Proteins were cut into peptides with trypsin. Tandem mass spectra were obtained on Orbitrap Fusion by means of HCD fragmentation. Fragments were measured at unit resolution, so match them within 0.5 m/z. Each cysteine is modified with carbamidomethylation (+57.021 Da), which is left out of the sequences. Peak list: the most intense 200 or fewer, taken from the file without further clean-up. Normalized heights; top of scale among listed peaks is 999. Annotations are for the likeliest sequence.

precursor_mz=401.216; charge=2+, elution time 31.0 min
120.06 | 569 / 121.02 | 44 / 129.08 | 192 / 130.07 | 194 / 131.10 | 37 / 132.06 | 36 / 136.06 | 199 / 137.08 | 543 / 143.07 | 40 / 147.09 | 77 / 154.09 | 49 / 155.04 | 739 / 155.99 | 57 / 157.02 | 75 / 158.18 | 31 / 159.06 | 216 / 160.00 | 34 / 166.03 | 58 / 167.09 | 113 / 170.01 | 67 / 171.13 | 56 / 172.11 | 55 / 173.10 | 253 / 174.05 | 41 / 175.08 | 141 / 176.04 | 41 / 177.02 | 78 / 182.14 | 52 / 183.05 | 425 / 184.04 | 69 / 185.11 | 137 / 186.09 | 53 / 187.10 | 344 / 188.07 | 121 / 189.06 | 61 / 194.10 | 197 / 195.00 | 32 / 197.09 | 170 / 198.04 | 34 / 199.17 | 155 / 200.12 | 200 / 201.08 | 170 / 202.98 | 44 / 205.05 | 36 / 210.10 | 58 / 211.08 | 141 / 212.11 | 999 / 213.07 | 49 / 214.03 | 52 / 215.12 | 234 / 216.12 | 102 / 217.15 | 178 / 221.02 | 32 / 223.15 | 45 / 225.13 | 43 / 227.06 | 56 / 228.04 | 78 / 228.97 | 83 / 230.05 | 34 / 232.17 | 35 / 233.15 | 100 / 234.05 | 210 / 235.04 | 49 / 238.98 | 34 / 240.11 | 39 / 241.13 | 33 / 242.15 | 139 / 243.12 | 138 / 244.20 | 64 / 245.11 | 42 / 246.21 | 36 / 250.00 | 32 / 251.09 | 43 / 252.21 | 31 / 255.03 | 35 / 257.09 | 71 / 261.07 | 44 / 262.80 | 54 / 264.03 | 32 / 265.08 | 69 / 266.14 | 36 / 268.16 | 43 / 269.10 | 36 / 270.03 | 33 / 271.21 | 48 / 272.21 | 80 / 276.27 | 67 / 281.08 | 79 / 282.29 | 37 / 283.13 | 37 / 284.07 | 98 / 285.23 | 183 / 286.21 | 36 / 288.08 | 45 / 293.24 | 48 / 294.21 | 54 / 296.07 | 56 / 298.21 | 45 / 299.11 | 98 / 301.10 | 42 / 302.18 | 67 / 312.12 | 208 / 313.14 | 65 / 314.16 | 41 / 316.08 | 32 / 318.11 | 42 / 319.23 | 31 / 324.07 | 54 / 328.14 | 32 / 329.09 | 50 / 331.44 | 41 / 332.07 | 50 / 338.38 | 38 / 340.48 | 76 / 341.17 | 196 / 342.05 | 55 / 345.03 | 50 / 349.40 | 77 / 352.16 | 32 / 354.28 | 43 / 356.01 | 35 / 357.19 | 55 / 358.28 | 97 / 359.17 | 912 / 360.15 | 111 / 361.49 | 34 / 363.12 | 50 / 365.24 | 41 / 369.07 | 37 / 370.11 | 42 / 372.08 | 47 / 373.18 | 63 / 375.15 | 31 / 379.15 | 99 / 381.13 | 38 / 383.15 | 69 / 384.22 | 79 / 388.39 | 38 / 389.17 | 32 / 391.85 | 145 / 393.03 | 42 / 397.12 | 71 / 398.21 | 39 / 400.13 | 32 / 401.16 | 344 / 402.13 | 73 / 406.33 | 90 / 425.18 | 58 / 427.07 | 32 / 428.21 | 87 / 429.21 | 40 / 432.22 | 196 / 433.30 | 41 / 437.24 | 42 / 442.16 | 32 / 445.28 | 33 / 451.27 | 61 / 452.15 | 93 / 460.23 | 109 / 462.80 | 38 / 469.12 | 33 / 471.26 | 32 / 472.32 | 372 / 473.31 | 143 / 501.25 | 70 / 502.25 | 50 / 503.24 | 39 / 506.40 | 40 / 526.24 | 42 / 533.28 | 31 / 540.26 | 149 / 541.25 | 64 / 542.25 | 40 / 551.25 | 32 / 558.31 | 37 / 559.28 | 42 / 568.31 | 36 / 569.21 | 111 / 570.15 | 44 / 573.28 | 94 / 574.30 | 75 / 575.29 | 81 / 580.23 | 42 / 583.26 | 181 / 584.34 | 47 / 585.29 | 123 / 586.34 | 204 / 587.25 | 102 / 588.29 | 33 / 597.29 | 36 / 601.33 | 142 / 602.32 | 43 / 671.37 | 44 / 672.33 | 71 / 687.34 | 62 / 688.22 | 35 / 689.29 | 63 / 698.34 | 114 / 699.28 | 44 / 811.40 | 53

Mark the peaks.
y1 +K(+8.01) 155.04 | y2 +G 212.11 | y3 +F 359.17 | y4 +L 472.32 | y5 +E 601.33 | y1-H2O 137.08 | y2-H2O 194.10 | y3-H2O 341.17 | b2-H2O 183.05 | b3-H2O 312.12 | a2 173.10 | immonium F 120.06 | y3 13C 360.15 | y4 13C 473.31 | y5 13C 602.32

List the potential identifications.
EAELFGK(+8.01)
Confidence: 0.99

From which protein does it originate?
Leucine--tRNA ligase, cytoplasmic (CDC60, P26637), residues 120 to 126.

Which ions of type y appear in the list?
y1, y2, y3, y4 and y5.